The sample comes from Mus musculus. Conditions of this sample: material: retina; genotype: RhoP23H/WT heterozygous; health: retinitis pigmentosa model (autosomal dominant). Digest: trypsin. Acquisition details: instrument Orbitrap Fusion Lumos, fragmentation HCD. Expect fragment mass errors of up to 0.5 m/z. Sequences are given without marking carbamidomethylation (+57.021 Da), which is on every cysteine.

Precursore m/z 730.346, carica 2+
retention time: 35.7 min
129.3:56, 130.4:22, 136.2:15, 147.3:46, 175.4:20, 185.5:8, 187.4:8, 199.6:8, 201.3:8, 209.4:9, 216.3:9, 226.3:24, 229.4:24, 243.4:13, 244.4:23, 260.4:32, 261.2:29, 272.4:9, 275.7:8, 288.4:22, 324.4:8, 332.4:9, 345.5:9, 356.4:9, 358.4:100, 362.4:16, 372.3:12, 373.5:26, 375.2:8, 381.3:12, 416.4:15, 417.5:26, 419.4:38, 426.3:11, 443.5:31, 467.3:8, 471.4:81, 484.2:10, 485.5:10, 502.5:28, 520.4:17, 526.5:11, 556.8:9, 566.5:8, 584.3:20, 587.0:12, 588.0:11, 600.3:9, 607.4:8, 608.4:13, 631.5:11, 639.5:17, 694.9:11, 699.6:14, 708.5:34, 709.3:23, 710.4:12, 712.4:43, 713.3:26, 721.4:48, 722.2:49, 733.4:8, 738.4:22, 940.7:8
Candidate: RFDGYVSDSATNK (99%)
Calculated monoisotopic mass: 1458.6739 Da
Interpreted peaks:
* 129.3 = a1+ or y1-H2O+
* 136.2 = imm. Y
* 147.3 = y1+
* 362.4 = y3+
* 419.4 = b3+
* 520.4 = y5+
* 639.5 = b5+
* 721.4 = prec-H2O++
* 738.4 = b6+
* 940.7 = b8+